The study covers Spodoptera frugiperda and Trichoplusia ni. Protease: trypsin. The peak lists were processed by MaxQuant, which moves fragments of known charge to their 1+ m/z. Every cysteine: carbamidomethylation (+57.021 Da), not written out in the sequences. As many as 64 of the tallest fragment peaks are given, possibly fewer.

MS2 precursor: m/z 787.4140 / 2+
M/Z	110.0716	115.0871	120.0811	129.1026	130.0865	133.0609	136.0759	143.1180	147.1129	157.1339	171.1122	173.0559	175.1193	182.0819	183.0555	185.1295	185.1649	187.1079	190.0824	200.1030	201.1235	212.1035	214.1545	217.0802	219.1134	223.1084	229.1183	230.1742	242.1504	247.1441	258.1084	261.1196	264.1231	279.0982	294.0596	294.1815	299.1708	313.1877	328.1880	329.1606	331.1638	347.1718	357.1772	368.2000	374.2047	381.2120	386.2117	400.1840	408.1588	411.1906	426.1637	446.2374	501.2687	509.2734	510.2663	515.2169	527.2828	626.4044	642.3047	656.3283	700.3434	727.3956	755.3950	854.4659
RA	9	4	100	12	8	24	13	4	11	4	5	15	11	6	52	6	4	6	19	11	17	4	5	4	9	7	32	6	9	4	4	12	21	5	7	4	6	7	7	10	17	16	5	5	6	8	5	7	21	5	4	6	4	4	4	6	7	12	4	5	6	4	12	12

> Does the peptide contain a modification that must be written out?
Modifications to report: none.

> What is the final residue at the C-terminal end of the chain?
That is asparagine (N).

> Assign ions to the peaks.
y1+ +N: 133.0609
y2+ +G: 190.0824
y3+ +A: 261.1196
y4+ +L: 374.2047
b2+ +VE: 229.1183
b3+ +V: 328.1880
b6+ +EQG: 642.3047
b7+ +I: 755.3950
b8+ +V: 854.4659
y2-NH3+: 173.0559
y4-NH3+: 357.1772
a2+: 201.1235
a7+: 727.3956
internal LAG: 242.1504
internal QGI: 299.1708
internal AQL: 313.1877
internal FAQ: 347.1718
internal VFAQ: 446.2374
imm. F: 120.0811

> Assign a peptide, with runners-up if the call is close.
VEVEQGIVFAQLAGN, 99%

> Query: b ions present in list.
b2, b3, b6, b7 and b8.